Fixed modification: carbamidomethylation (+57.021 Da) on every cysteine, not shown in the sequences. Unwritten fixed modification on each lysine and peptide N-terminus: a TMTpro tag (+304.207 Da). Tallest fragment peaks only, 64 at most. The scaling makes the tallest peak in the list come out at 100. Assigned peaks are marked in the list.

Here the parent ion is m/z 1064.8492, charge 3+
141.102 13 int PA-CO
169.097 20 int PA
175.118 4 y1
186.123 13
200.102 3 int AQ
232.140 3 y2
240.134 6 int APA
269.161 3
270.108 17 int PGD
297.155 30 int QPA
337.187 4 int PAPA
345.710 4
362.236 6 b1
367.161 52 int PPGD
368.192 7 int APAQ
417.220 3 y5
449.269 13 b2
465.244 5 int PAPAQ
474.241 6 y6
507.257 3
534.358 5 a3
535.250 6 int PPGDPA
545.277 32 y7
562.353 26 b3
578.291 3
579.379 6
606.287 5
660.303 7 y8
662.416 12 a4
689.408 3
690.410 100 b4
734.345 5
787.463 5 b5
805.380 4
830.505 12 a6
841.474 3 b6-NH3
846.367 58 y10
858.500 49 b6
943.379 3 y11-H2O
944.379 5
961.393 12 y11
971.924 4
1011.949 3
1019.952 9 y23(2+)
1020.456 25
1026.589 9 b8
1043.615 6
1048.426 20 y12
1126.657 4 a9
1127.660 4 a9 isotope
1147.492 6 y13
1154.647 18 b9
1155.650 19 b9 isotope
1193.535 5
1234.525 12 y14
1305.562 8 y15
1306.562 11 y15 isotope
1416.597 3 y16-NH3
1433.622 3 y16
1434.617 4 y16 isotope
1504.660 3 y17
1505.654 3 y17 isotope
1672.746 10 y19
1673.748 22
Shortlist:
1. GSLQPAPAQPPGDPAAQASVSN[Deamidated]GEDAGGGAGR: 0.99
Modified residues: deamidation on N22 | Elemental formula: C126[13C]7H211N39[15N]2O50 | Calculated mass: 3191.5404 Da | Error: -4.6 ppm | Protein: Ubiquitin domain-containing protein UBFD1 (UBFD1, O14562) | Protein positions: 52-83 | Protein's organism: Homo sapiens | Observed mass: 3191.526 Da | Stretches of unproven order: P7-A8, P10-D13, P14-A15, G23-E24, G28-A30

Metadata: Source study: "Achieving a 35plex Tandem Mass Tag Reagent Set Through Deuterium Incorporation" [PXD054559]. Species of origin: Homo sapiens. Sample details: material: cells. Digested with trypsin. Frag. method: HCD.